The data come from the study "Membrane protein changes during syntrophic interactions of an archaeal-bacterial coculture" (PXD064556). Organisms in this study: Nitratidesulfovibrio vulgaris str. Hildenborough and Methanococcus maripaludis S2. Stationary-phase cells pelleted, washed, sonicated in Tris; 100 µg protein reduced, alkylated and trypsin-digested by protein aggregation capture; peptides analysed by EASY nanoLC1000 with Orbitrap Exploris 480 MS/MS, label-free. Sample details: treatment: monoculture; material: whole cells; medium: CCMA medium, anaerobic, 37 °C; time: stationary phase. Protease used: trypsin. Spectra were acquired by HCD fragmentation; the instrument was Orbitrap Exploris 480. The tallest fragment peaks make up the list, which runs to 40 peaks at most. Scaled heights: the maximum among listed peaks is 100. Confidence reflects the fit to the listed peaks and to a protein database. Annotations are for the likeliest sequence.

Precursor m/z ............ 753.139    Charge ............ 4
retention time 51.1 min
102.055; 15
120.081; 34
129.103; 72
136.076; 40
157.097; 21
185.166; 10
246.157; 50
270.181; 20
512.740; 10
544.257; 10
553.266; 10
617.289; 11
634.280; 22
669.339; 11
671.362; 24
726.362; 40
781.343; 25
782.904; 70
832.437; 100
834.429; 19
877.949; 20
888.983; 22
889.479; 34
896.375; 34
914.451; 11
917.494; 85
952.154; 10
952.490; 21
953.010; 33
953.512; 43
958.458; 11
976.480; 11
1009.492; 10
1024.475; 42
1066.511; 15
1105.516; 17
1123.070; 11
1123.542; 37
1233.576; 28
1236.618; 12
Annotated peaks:
- 102.055: imm. E
- 120.081: imm. F
- 129.103: a2
- 157.097: b2
- 246.157: y2
- 270.181: b3
- 512.740: y9 2+
- 544.257: b11-H2O 2+
- 553.266: b11 2+
- 617.289: b13 2+
- 634.280: y6
- 669.339: y12 2+
- 726.362: y13 2+
- 781.343: y7
- 782.904: y14 2+
- 888.983: y16 2+
- 889.479: y16 2+ iso1
- 896.375: y8
- 917.494: y17 2+
- 953.010: y18 2+
- 953.512: y18 2+ iso1
- 958.458: b10-H2O
- 976.480: b10
- 1024.475: y9
- 1105.516: b11
- 1123.542: y10
- 1233.576: b13
- 1236.618: y11
Matches:
1) GVIDKN(+0.98)GFGSEAGIVLNTLVKDFGSEDAR (confidence 70%)
Observed mass: 3008.527 Da